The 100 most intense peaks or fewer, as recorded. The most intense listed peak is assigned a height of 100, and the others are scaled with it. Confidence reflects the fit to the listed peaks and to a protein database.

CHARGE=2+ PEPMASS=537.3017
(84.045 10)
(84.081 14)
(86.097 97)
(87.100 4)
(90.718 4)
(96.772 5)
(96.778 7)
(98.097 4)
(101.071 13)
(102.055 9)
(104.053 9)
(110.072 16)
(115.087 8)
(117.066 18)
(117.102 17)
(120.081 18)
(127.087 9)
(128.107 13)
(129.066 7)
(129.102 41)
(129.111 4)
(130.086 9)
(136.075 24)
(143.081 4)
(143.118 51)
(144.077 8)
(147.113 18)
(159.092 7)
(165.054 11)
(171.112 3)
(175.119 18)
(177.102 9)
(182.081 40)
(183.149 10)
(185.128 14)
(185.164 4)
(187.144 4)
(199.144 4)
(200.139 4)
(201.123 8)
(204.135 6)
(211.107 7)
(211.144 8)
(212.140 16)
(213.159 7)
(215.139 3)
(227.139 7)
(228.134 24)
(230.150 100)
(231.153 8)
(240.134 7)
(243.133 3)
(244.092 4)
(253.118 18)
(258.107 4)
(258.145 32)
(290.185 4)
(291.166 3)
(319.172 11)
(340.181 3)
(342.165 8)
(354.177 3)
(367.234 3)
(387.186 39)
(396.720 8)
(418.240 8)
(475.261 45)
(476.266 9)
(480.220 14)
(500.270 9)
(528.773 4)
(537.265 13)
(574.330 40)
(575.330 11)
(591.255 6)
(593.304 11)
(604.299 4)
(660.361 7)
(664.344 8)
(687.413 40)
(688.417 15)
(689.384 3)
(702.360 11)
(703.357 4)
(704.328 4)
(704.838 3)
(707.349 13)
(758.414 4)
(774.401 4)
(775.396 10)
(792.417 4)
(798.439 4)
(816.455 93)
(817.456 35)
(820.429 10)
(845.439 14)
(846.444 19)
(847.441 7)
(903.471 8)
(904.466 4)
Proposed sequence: [Carbamidomethyl]-SLEIVGVGSR - likely
Observed mass: 1072.589 Da
Labelled peaks: 175.119 -> y1, 319.172 -> y3, 418.240 -> y4, 475.261 -> y5, 574.330 -> y6, 687.413 -> y7, 816.455 -> y8, 258.145 -> b2, 387.186 -> b3, 500.270 -> b4, 798.439 -> y8-H2O, 240.134 -> b2-H2O, 117.066 -> a1, 230.150 -> a2, 185.164 -> internal IV-CO, 213.159 -> internal IV, 215.139 -> internal LE-CO, 243.133 -> internal LE, 84.045 -> Imm-E-H2O, 86.097 -> Imm-L/I, 102.055 -> Imm-E, 87.100 -> Imm-L/I isotope, 231.153 -> a2 isotope, 476.266 -> y5 isotope, 575.330 -> y6 isotope, 688.417 -> y7 isotope, 817.456 -> y8 isotope

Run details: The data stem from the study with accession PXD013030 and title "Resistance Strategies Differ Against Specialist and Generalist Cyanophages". The sample: organism: Synechococcus; treatment: cyanophage infection. The peptides come from proteins digested with trypsin. These are HCD spectra acquired on Q Exactive.